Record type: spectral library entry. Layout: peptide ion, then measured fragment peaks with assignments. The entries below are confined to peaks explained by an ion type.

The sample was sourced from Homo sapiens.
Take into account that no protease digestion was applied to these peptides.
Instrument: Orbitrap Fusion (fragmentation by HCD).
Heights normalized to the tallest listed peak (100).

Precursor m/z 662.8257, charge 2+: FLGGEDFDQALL
101.07 | 10% "imm. Q"
102.05 | 9% "imm. E"
120.08 | 57% "imm. F"
132.10 | 13% "y1"
233.16 | 17% "a2"
244.09 | 11% "internal GGE"
245.19 | 24% "y2"
504.25 | 8% "b5"
766.34 | 9% "b7"
881.37 | 9% "b8"
1009.43 | 17% "b9"
1080.46 | 100% "b10"
1193.55 | 20% "b11"
Conf.: 99%

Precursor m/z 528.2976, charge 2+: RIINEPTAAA
84.04 | 8% "imm. E-H2O"
86.10 | 18% "imm. L/I"
90.05 | 7% "y1"
102.05 | 8% "imm. E"
143.08 | 13% "y2-H2O"
161.09 | 48% "y2"
171.11 | 6% "internal PT-CO"
181.10 | 17% "internal PT-H2O"
199.11 | 4% "internal PT"
232.13 | 9% "y3"
244.09 | 4% "internal NE"
252.13 | 4% "internal PTA-H2O"
253.17 | 4% "b2-NH3"
270.15 | 4% "internal PTA"
270.19 | 3% "b2"
313.69 | 3% "b5++"
341.18 | 3% "internal PTAA"
355.28 | 5% "a3"
362.21 | 3% "b6++"
383.28 | 9% "b3"
403.73 | 20% "b7-H2O++"
412.74 | 12% "b7++"
430.23 | 12% "y5"
439.25 | 54% "b8-H2O++"
448.25 | 36% "b8++"
474.77 | 5% "b9-H2O++"
475.26 | 9% "b9-NH3++"
480.29 | 4% "b4-NH3"
483.77 | 100% "b9++"
497.32 | 26% "b4"
519.29 | 9% "parent-H2O++"
598.37 | 32% "a5"
609.34 | 9% "b5-NH3"
626.36 | 95% "b5"
796.47 | 10% "a7"
806.45 | 63% "b7-H2O"
824.46 | 36% "b7"
867.50 | 29% "a8"
895.50 | 88% "b8"
938.54 | 3% "a9"
966.54 | 7% "b9"
Conf.: 99%

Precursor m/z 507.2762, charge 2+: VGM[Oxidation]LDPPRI
86.10 | 23% "imm. L/I"
129.10 | 18% "a2"
157.10 | 4% "b2"
195.11 | 3% "internal PP"
205.06 | 6% "internal GM[Oxidation]"
233.13 | 3% "internal M[Oxidation]L-CO"
240.13 | 2% "b3-CH4SO"
261.13 | 2% "internal M[Oxidation]L"
288.20 | 3% "y2"
304.13 | 11% "b3"
351.21 | 7% "internal PPR"
368.23 | 3% "y3-NH3"
376.15 | 2% "internal M[Oxidation]LD"
385.26 | 4% "y3"
417.22 | 4% "b4"
429.23 | 5% "y7++"
433.17 | 3% "internal GM[Oxidation]LD"
457.74 | 2% "y8++"
465.28 | 4% "y4-NH3"
468.25 | 4% "b5-CH4SO"
475.28 | 5% "parent-CH4SO++"
482.31 | 100% "y4"
532.24 | 17% "b5"
597.34 | 10% "y5"
710.42 | 10% "y6"
850.48 | 2% "y8-CH4SO"
914.48 | 5% "y8"
Conf.: 99%

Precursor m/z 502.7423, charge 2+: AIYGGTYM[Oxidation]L
86.10 | 100% "imm. L/I"
132.10 | 17% "y1"
136.08 | 41% "imm. Y"
157.13 | 81% "a2"
185.13 | 41% "b2"
215.14 | 8% "y2-CH4SO"
221.09 | 4% "internal YG"
278.11 | 3% "internal YGG"
279.14 | 12% "y2"
311.11 | 3% "internal YM[Oxidation]"
348.19 | 4% "b3"
378.20 | 3% "y3-CH4SO"
379.16 | 3% "internal YGGT"
442.20 | 4% "y3"
493.74 | 4% "parent-H2O++"
545.27 | 3% "b6-H2O"
563.28 | 3% "b6"
593.30 | 4% "y6-CH4SO"
657.29 | 6% "y6"
708.34 | 7% "b7-H2O"
726.35 | 7% "b7"
756.36 | 6% "y7-CH4SO"
802.35 | 3% "y7-H2O"
820.36 | 27% "y7"
855.37 | 4% "b8-H2O"
873.38 | 16% "b8"
Conf.: 99%

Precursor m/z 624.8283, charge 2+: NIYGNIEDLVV
102.05 | 7% "imm. E"
118.09 | 16% "y1"
136.08 | 21% "imm. Y"
200.14 | 66% "a2"
217.15 | 36% "y2"
228.13 | 42% "b2"
245.08 | 6% "internal ED"
335.14 | 21% "internal YGN"
358.16 | 7% "internal IED"
391.20 | 13% "b3"
448.22 | 8% "b4"
562.26 | 9% "b5"
658.32 | 14% "b6-NH3"
675.35 | 27% "b6"
804.39 | 9% "b7"
902.39 | 9% "b8-NH3"
919.41 | 63% "b8"
1015.47 | 39% "b9-NH3"
1021.51 | 8% "y9"
1032.50 | 100% "b9"
1131.57 | 19% "b10"
Conf.: 99%